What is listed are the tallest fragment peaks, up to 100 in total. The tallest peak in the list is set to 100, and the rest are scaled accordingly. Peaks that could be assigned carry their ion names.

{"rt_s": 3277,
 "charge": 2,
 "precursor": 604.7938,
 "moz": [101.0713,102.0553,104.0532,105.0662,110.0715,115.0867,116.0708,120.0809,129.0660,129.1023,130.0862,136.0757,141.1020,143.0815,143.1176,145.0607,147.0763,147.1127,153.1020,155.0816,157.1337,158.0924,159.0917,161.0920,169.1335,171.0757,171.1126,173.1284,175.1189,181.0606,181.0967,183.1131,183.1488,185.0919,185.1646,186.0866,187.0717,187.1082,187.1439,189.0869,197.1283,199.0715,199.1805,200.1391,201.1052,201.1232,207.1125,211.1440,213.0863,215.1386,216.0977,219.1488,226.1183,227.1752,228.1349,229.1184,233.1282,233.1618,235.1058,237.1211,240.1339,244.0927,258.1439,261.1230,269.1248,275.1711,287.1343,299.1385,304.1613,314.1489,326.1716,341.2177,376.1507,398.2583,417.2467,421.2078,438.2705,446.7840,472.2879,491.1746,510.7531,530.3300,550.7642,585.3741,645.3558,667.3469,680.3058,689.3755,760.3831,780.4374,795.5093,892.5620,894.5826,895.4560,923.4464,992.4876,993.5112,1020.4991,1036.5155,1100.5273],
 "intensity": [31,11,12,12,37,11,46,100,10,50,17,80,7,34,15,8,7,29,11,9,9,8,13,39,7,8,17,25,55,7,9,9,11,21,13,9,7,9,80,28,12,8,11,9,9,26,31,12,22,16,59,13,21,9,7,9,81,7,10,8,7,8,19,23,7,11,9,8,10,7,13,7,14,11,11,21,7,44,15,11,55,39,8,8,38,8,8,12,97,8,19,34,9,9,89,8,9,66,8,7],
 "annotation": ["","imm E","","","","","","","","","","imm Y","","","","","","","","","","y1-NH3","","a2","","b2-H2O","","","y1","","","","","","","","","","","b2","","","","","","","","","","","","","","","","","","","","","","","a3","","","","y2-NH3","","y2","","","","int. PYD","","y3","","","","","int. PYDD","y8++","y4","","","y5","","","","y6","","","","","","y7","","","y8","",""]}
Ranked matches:
1. STPYDDLLER	0.99
Molecular formula: C52H81N13O20
Calculated mass: 1207.5721 Da
Precursor error: +0.8 ppm
Measured neutral mass: 1207.573 Da

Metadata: Sample organism: Drosophila melanogaster. Proteolysis was carried out with trypsin. Acquired on Q Exactive with HCD.